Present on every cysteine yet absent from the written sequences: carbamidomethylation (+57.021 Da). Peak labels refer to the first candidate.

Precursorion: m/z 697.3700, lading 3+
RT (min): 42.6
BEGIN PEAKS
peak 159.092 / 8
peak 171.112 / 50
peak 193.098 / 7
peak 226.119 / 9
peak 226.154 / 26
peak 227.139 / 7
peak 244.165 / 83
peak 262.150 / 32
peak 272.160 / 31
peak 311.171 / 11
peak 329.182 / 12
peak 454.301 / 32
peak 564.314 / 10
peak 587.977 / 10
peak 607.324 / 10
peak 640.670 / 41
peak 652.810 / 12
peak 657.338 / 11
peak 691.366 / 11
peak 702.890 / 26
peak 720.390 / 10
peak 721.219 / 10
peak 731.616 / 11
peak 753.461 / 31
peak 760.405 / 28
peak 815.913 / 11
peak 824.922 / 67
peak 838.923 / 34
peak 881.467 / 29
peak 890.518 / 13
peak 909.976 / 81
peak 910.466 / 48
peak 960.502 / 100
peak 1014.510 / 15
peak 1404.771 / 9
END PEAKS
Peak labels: 159.092 imm W, 171.112 b2, 226.154 y2-H2O, 227.139 y2-NH3, 244.165 y2, 272.160 b3, 311.171 b4-H2O, 329.182 b4, 454.301 y4, 640.670 y16^3, 691.366 precursor-H2O^3, 702.890 y11^2, 753.461 y6, 760.405 y12^2, 815.913 y13-H2O^2, 824.922 y13^2, 881.467 y14^2, 890.518 y7, 909.976 y15^2, 960.502 y16^2, 1014.510 b10, 1404.771 y11
Likeliest peptide: GITGIEDKEAWHGK(+114.04)PLPK, secure
Bonds covered: 11 of 17 | Protein match: Transketolase (Tkt, P40142) | Position in protein: 247-264 | Taxon: Mus musculus | Precursor neutral mass: 2089.088 Da

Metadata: Sample from Mus musculus. The proteins underwent trypsin digestion. Instrument used: Q Exactive. Fragmentation used: HCD.